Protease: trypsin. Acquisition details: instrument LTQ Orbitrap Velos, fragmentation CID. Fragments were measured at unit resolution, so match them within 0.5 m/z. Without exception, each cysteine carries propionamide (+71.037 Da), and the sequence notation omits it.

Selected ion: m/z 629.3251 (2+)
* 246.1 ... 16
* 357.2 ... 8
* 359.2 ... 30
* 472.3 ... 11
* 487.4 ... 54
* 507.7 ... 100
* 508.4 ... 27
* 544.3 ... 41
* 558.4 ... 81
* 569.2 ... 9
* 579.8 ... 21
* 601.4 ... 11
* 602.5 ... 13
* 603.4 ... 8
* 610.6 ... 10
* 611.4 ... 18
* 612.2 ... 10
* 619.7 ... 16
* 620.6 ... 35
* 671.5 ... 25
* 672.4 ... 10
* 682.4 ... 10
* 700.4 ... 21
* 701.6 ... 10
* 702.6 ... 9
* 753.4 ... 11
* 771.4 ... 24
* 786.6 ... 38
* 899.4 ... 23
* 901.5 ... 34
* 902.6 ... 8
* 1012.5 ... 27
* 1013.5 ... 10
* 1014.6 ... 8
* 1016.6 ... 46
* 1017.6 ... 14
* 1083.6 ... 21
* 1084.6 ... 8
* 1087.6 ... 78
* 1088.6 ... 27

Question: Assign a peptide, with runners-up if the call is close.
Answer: VAADDDLAQIAR, probability 0.99

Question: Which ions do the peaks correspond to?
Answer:
246.1  y2
357.2  b4
359.2  y3
472.3  b5
487.4  y4
544.3  y10(2+)
558.4  y5
569.2  b6-H2O
579.8  y11(2+)
620.6  precursor-H2O(2+)
671.5  y6
672.4  y6 M+1
682.4  b7-H2O
700.4  b7
701.6  b7 M+1
753.4  b8-H2O
771.4  b8
786.6  y7
899.4  b9
901.5  y8
902.6  y8 M+1
1012.5  b10
1013.5  b10 M+1
1016.6  y9
1017.6  y9 M+1
1083.6  b11
1084.6  b11 M+1
1087.6  y10
1088.6  y10 M+1

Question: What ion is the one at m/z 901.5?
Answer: At m/z 901.5 the ion is y8, which denotes the last 8 residues (DDLAQIAR), charge 1+.